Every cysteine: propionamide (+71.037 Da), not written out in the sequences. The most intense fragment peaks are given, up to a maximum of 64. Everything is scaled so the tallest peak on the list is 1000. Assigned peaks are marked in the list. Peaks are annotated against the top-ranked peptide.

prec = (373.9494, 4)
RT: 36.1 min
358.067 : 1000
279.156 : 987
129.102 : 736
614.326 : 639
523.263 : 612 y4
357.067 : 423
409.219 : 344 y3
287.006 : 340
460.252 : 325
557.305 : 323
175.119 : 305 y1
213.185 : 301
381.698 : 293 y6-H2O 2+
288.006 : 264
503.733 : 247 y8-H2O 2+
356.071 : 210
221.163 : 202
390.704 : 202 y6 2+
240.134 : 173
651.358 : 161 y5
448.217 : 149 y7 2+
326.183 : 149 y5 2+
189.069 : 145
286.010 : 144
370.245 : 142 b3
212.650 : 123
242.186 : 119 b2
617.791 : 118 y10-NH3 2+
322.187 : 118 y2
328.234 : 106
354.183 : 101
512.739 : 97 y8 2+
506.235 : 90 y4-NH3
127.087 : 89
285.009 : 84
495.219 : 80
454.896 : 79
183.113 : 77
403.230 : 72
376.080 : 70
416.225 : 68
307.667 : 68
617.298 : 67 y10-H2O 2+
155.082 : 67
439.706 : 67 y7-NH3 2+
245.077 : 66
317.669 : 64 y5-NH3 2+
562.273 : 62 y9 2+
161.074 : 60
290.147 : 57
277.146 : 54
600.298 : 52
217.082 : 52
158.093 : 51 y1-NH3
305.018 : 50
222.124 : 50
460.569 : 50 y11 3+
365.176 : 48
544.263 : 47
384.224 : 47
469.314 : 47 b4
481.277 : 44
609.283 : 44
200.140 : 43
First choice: LKQVEDEKNSFR (confident, 99%)
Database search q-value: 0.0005
From protein: Myosin-9 (MYH9, P35579)
Organism: Homo sapiens
Precursor neutral mass: 1491.768 Da
Residues the ladder does not order: none

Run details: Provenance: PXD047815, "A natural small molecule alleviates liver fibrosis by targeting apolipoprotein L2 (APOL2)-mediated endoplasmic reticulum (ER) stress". Sample origin: Homo sapiens. Experimental condition: strain: LX-2; material: cell lysate; treatment: TGF-β1. The digest was prepared with trypsin. Which instrument and fragmentation? Q Exactive and HCD.